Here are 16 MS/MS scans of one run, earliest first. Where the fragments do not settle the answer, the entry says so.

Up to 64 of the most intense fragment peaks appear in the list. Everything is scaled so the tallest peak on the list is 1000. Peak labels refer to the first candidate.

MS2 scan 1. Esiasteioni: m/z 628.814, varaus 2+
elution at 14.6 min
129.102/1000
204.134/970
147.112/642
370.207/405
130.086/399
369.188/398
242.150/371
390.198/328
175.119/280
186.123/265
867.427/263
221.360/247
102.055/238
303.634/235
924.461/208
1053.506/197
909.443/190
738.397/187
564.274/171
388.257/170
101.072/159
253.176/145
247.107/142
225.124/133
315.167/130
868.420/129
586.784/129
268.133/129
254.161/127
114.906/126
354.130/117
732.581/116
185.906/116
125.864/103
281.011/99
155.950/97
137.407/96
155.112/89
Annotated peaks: y1-H2O 129.102; y2 204.134; y1 147.112; internal QQL 370.207; y1-NH3 130.086; b3 369.188; internal QL 242.150; y4 390.198; y2-H2O 186.123; b7 867.427; imm(E) 102.055; b8 924.461; b9 1053.506; b6 738.397; imm(Q) 101.072; y3-H2O 315.167; b2 254.161
Peptide call: RPDQQLQ[+0.9840]GEGK, 90%
Elemental formula: C51H85N17O20; Calculated mass: 1255.6157 Da

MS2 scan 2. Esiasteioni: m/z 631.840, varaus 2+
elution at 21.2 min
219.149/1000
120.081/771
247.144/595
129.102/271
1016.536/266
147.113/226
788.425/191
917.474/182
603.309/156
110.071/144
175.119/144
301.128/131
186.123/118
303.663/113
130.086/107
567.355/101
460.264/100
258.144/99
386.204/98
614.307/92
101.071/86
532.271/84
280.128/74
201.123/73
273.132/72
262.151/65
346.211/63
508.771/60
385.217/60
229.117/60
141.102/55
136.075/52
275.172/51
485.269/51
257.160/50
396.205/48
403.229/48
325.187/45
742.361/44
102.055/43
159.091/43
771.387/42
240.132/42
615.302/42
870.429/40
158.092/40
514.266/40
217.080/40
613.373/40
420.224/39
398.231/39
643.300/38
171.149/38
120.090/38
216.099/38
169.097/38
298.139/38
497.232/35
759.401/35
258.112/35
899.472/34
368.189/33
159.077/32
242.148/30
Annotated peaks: a2 219.149; imm(F) 120.081; b2 247.144; y1-H2O 129.102; y8 1016.536; y1 147.113; y6 788.425; y7 917.474; y5 603.309; y1-NH3 130.086; y2-NH3 258.144; y3-NH3 386.204; imm(Q) 101.071; y4 532.271; internal VE-CO 201.123; b3 346.211; y8(2+) 508.771; y3-H2O 385.217; internal VE 229.117; y2 275.172; internal VEK[+57.0215]A 485.269; y2-H2O 257.160; y3 403.229; imm(E) 102.055; y4-H2O 514.266
Peptide call: FVVEK[+57.0215]AEQQK, 75%

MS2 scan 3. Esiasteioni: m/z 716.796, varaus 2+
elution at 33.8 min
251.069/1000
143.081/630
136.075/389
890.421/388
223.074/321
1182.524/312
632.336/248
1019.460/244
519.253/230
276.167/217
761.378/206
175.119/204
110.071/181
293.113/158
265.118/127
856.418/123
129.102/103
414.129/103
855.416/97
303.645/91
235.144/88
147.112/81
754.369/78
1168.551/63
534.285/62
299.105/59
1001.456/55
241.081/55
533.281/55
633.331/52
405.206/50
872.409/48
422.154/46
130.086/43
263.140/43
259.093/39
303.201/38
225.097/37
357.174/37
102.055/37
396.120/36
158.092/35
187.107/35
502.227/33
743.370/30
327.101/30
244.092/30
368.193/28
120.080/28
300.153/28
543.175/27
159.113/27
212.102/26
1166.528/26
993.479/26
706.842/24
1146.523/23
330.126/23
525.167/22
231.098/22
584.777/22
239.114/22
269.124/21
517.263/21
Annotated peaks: b2 251.069; imm(Y) 136.075; y7 890.421; a2 223.074; y9 1182.524; y5 632.336; y8 1019.460; y4 519.253; y2 276.167; y6 761.378; y1 175.119; internal YE 293.113; internal YE-CO 265.118; b3 414.129; internal M[+31.9898]Y-CO 299.105; y8-H2O 1001.456; internal EE-H2O 241.081; y3 405.206; y7-H2O 872.409; internal YEE 422.154; internal EE 259.093; internal EIN 357.174; imm(E) 102.055; b3-H2O 396.120; y1-NH3 158.092; y4-NH3 502.227; y6-H2O 743.370; internal M[+31.9898]Y 327.101; internal NE 244.092; b4 543.175; b4-H2O 525.167; internal ET 231.098
Peptide call: SM[+31.9898]YEEEINETR, 85%
Elemental formula: C57H89N15O26S; Calculated mass: 1431.5824 Da

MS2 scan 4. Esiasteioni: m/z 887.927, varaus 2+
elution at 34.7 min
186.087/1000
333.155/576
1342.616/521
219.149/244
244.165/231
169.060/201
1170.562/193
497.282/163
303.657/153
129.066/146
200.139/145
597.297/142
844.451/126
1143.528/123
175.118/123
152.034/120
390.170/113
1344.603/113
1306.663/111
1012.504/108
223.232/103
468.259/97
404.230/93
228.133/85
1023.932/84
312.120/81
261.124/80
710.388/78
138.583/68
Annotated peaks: b2 186.087; b3 333.155; y13 1342.616; y2 244.165; b2-NH3 169.060; y11 1170.562; y5 597.297; y9 1012.504; y4 468.259; y6 710.388
Peptide call: GQFVGDGTSNTIESHPK picked at isotope +1, 99%
Elemental formula: C75H116N22O28; Calculated mass: 1772.8329 Da

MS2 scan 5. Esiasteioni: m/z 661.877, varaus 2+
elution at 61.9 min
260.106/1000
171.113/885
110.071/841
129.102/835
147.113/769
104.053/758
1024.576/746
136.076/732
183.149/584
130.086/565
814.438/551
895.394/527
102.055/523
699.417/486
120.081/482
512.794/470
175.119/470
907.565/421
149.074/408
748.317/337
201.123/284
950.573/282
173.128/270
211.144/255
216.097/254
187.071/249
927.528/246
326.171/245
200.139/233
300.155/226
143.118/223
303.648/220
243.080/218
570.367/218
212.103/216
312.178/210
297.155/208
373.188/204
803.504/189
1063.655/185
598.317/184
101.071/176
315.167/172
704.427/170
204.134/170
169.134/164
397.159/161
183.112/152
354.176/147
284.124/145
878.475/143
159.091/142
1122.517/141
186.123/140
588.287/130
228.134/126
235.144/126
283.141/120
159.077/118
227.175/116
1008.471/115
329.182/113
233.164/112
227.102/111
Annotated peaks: b2 260.106; y1-H2O 129.102; y1 147.113; imm(M) 104.053; y1-NH3 130.086; imm(F) 120.081; y8 950.573; b2-NH3 243.080; b3 373.188; y7 803.504; y9 1063.655; imm(Q) 101.071; y6 704.427; y2 204.134; y2-H2O 186.123
Peptide call: MQIFVK[+57.0215]TLTGK, 70%

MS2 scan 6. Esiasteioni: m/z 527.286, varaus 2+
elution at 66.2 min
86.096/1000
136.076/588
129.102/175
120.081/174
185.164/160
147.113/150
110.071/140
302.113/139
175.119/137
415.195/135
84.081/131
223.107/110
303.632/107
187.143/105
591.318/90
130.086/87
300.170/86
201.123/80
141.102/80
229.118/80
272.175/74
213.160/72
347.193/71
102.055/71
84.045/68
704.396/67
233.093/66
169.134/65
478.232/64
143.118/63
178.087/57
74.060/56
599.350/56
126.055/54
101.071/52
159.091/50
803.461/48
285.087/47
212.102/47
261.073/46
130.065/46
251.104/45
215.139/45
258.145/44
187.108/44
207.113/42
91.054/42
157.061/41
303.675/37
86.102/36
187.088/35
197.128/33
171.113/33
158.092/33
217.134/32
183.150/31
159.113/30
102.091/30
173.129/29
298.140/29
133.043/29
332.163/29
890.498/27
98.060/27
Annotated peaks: imm(L/I) 86.096; imm(Y) 136.076; y1-H2O 129.102; internal VL-CO 185.164; y1 147.113; imm(K-NH3) 84.081; a2 223.107; y5 591.318; y1-NH3 130.086; internal VL 213.160; y3 347.193; imm(E) 102.055; imm(E-H2O) 84.045; y6 704.396; b2-H2O 233.093; y4 478.232; y7 803.461; b2 251.104; y2-H2O 258.145; internal SV 187.108; internal SV-CO 159.113; b3-H2O 332.163; y8 890.498
Peptide call: YSVLIMAEK, 99%
Elemental formula: C48H80N10O14S; Calculated mass: 1052.5576 Da

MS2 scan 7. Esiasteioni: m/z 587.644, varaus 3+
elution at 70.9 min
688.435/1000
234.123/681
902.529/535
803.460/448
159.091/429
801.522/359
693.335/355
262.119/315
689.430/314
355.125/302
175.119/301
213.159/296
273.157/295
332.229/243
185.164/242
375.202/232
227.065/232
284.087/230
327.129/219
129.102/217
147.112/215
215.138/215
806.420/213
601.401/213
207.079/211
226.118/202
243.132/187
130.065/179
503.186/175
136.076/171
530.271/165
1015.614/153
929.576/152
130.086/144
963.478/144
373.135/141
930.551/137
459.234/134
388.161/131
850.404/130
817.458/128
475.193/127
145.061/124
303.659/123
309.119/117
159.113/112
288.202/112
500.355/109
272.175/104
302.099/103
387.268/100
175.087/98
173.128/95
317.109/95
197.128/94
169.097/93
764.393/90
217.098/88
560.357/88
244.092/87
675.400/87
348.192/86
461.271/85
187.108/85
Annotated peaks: y8 902.529; y7 803.460; imm(W) 159.091; y2 332.229; y1-H2O 129.102; y1 147.112; b3-H2O 226.118; internal DSNW 503.186; y9 1015.614; y1-NH3 130.086; internal SNW 388.161; b2 145.061; internal DSN 317.109; y5 675.400; y3 461.271
Peptide call: GSVDSNWIVGATLEK[+57.0215]K, 75%

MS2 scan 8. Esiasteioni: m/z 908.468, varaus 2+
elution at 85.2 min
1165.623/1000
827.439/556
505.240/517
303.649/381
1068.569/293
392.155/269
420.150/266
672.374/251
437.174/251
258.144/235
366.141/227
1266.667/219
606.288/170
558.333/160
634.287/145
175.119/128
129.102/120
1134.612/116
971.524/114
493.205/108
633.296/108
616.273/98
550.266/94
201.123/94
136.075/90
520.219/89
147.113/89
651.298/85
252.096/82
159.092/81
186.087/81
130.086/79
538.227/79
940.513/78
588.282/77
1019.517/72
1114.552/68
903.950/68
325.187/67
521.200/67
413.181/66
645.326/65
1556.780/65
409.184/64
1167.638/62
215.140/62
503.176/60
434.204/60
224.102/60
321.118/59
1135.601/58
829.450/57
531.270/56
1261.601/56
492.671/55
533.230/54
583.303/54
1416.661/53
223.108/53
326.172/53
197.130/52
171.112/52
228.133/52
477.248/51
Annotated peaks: y10 1165.623; y9 1068.569; b5-NH3 420.150; y5 672.374; b5 437.174; b4 366.141; y11 1266.667; b7-NH3 634.287; y1-H2O 129.102; y8 971.524; b7-H2O 633.296; b6 550.266; y1 147.113; b7 651.298; b3 252.096; imm(W) 159.092; internal NA 186.087; y1-NH3 130.086; internal PEW 413.181; a5 409.184; internal LT 215.140; a3 224.102; b6-NH3 533.230; internal LT-H2O 197.130
Peptide call: D[-18.0106]GPNALTPPPTTPEWIK, 85%
Elemental formula: C84H126N20O25; Calculated mass: 1814.9203 Da

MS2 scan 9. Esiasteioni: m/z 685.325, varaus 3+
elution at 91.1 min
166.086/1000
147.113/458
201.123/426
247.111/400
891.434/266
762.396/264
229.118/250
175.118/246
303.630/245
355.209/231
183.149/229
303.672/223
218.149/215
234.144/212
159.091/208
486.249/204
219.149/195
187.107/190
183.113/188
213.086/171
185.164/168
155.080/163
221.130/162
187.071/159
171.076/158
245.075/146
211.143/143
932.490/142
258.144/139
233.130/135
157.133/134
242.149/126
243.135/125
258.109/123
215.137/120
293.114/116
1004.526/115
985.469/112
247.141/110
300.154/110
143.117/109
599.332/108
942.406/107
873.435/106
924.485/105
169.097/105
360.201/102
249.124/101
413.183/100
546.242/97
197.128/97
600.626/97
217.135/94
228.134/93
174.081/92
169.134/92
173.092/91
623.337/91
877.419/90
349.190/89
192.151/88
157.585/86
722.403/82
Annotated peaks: y1 147.113; y2-NH3 201.123; b2 247.111; y7 891.434; y6 762.396; y3 355.209; y2 218.149; y4 486.249; b2-CH4SO 183.113; internal DAA 258.109; y8 1004.526; internal IDA 300.154; y5 599.332; y7-H2O 873.435
Peptide call: VM[+15.9949]IDAASTEDLEYLMHAK picked at isotope +1, 99%
Elemental formula: C88H141N21O31S2; Calculated mass: 2051.9544 Da

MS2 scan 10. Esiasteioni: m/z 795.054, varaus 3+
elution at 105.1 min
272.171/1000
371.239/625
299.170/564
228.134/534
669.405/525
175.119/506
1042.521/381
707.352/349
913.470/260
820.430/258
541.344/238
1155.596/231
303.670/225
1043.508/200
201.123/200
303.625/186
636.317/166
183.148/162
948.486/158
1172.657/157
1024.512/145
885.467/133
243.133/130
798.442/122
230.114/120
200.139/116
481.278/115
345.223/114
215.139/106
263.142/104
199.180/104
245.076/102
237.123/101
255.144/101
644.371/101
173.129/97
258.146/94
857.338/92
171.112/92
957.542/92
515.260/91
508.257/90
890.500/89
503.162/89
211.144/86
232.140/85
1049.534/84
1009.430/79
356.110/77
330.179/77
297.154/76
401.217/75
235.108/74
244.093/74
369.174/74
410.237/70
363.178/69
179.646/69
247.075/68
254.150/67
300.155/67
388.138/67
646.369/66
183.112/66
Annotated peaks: y2 272.171; y3 371.239; internal QGI 299.170; y6 669.405; y1 175.119; y9 1042.521; y8 913.470; y5 541.344; y10 1155.596; internal SL 201.123; y9-H2O 1024.512; internal LE 243.133; y7 798.442; internal LE-CO 215.139; internal ED 245.076; a2 237.123; y2-NH3 255.144; internal SL-CO 173.129; internal ASV 258.146; b8 857.338; internal VA 171.112; b10-H2O 1009.430; internal SL-H2O 183.112
Peptide call: TYTM[+15.9949]GEASVASLLEDEQGIVPR picked at isotope +1, 90%
Elemental formula: C101H164N26O38S; Calculated mass: 2381.1421 Da

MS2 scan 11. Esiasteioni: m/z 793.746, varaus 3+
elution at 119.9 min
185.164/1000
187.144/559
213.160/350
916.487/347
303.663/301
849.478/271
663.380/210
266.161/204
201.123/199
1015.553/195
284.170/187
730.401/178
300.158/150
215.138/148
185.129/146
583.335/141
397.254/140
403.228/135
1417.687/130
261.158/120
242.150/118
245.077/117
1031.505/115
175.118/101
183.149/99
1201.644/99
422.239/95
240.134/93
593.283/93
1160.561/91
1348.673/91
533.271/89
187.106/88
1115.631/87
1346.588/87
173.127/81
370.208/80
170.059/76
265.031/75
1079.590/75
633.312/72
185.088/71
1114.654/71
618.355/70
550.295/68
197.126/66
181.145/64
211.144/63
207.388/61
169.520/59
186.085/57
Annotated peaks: b8 916.487; y7 849.478; y5 663.380; b3 300.158; b2 185.129; b13 1417.687; internal GAL 242.150; b9 1031.505; y11-H2O 1201.644; y3 422.239; b10 1160.561; y4-NH3 533.271; internal LQQ 370.208; y4 550.295
Peptide call: AIDALREFN[+0.9840]EEGALSVLQQFK, 95%
Elemental formula: C106H167N27O35; Calculated mass: 2378.2118 Da

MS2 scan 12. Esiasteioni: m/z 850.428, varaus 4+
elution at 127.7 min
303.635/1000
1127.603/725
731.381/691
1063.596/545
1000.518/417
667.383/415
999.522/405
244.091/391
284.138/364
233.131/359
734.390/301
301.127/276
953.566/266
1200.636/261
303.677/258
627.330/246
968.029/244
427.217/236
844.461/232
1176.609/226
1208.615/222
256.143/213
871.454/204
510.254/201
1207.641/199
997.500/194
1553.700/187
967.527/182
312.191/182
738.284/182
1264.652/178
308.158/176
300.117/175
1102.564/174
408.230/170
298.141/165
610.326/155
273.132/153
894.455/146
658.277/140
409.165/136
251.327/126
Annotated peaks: y9 1127.603; y6 731.381; y9-CH4SO 1063.596; y6-CH4SO 667.383; y16(2+) 999.522; internal PIHSWI 734.390; internal PLTDTV 627.330; y16-CH4SO(2+)+i 968.029; internal PLTD 427.217; y7 844.461; y16-CH4SO(2+) 967.527; internal PLT 312.191; y10 1264.652; y14(2+) 894.455; b5 658.277
Peptide call: EVENWNPLTDTVPIHSWIHPWLPLM[+15.9949]QAR picked at isotope +3, 55%; else EVENWN[+0.9840]PLTDTVPIHSWIHPWLPLM[+15.9949]QAR picked at isotope +2, 30%; else EVEN[+0.9840]WNPLTDTVPIHSWIHPWLPLM[+15.9949]QAR picked at isotope +2, 5%
A deamidated peptide is hard to tell from a heavier isotope of the unmodified one.

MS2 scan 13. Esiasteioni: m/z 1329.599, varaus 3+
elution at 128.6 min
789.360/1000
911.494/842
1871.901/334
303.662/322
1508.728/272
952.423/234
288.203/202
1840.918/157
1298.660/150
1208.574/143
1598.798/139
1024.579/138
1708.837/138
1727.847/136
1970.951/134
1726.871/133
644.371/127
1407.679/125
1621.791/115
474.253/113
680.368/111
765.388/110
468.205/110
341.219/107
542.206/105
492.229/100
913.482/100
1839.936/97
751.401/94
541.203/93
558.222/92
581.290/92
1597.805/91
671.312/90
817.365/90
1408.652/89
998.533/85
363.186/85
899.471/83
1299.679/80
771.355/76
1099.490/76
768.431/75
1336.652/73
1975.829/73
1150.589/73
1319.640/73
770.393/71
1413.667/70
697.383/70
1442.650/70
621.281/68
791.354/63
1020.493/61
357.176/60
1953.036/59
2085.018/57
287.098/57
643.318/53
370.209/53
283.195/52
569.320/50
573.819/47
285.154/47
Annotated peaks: y7 789.360; y8 952.423; b6-NH3 680.368; b4-NH3 468.205; internal PAEED 542.206; y4 492.229; b7-NH3 751.401; b5-NH3 581.290; y3 363.186; y7-H2O 771.355; y9 1099.490; b7 768.431; b6 697.383; y12 1442.650; y5 621.281; internal LQD 357.176; b3 370.209; internal QGV 285.154
Peptide call: QLQDLVAM[+15.9949]VQDDDAAQGVISASASN[+0.9840]LDDFYPAEEDTK, 50%; else QLQDLVAM[+15.9949]VQ[+0.9840]DDDAAQGVISASASNLDDFYPAEEDTK, 15%; else QLQDLVAM[+15.9949]VQDDDAAQ[+0.9840]GVISASASNLDDFYPAEEDTK, 15%; else QLQDLVAM[+15.9949]VQDDDAAQGVISASASNLDDFYPAEEDTK picked at isotope +1, 10%
A deamidated peptide is hard to tell from a heavier isotope of the unmodified one.

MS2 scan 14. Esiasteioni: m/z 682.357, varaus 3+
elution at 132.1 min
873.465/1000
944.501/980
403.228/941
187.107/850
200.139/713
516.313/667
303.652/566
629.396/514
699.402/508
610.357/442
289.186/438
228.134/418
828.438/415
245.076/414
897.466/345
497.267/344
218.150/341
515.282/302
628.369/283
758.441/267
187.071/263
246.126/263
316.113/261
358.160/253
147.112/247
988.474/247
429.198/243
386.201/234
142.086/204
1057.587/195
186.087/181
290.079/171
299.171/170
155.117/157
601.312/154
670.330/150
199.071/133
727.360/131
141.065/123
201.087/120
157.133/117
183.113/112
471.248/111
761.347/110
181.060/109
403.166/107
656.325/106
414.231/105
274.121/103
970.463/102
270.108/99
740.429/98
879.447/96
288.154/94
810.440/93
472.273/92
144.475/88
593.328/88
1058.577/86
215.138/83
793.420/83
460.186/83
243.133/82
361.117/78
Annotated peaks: y8 873.465; y9 944.501; y4 403.228; a2 200.139; y5 516.313; y6 629.396; b6 699.402; b5-H2O 610.357; y3 289.186; b2 228.134; b7 828.438; internal DE 245.076; b4-H2O 497.267; y2 218.150; b4 515.282; b5 628.369; y7 758.441; internal AD 187.071; internal C[+57.0215]L-CO 246.126; internal ADE 316.113; internal DEL 358.160; y1 147.112; b8 988.474; internal LADE 429.198; y4-NH3 386.201; y10 1057.587; internal NA 186.087; internal EC[+57.0215] 290.079; internal INA 299.171; internal AE 201.087; internal EC[+57.0215]L 403.166; b3 414.231; internal C[+57.0215]L 274.121; b8-H2O 970.463; y7-H2O 740.429; internal K[+58.0055]T 288.154; b7-H2O 810.440; internal K[+58.0055]TIA 472.273; internal TI 215.138; internal C[+57.0215]LAD 460.186; internal EL 243.133; internal AEC[+57.0215] 361.117
Peptide call: NIK[+58.0055]TIAEC[+57.0215]LADELINAAK, 75%

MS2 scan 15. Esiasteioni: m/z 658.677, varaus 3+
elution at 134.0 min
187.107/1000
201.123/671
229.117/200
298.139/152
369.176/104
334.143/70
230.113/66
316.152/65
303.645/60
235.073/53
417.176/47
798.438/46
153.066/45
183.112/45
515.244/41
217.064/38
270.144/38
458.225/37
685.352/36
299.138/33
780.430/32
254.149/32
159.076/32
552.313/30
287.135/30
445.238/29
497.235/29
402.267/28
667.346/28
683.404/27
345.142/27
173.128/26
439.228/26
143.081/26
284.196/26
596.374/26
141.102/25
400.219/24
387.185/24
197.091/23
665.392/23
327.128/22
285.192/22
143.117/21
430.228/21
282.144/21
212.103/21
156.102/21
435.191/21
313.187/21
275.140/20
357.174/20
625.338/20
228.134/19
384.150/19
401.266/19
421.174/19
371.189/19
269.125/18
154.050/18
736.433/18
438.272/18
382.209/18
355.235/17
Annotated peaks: y2 187.107; a2 201.123; b2 229.117; b3-H2O 298.139; b4-H2O 369.176; y3 334.143; internal TQ 230.113; b3 316.152; internal SM[+15.9949] 235.073; b9 798.438; b6 515.244; internal SM[+15.9949]-H2O 217.064; y3-CH4SO 270.144; b5 458.225; b8 685.352; b9-H2O 780.430; internal SA 159.076; internal SAAG 287.135; b6-H2O 497.235; b8-H2O 667.346; internal AA 143.081; internal IGL 284.196; b4 387.185; a5 430.228; internal TQ-H2O 212.103; internal SLSM[+15.9949] 435.191; internal AAGI 313.187; y4-CH4SO 357.174; internal GIG 228.134; y4 421.174; internal GLLA 355.235
Peptide call: DLSAAGIGLLAAATQSLSM[+15.9949]PA, 99%
Elemental formula: C84H144N22O30S; Calculated mass: 1973.0139 Da

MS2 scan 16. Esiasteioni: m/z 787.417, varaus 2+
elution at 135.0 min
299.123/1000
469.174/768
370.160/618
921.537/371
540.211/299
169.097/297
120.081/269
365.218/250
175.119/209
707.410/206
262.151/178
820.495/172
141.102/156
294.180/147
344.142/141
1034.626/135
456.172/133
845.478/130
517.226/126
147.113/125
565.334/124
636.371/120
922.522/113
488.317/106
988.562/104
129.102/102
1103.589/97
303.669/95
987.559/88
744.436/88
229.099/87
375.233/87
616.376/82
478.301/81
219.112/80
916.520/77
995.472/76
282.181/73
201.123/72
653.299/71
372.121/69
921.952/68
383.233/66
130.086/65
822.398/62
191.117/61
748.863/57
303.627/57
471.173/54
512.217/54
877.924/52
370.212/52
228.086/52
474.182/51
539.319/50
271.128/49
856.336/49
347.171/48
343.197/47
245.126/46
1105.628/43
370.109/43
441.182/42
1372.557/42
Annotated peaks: b4 469.174; y9 921.537; b5 540.211; imm(F) 120.081; y3 365.218; y7 707.410; y8 820.495; y2 294.180; y10 1034.626; y1 147.113; y5 565.334; y6 636.371; y1-H2O 129.102; a2 229.099; y4 478.301; internal PAL 282.181; b6 653.299; b3 372.121; y1-NH3 130.086; a5 512.217; internal IAAS 343.197; a4 441.182
Peptide call: C[+39.9949]LDPALTIAASLAFK, 70%

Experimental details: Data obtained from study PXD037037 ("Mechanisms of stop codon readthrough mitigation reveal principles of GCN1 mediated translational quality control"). The study's record names Caenorhabditis elegans and Homo sapiens. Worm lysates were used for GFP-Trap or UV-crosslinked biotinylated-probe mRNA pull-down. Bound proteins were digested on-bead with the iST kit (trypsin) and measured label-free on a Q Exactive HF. Proteins were subjected to digestion with trypsin. Data were collected with HCD fragmentation on Q Exactive HF.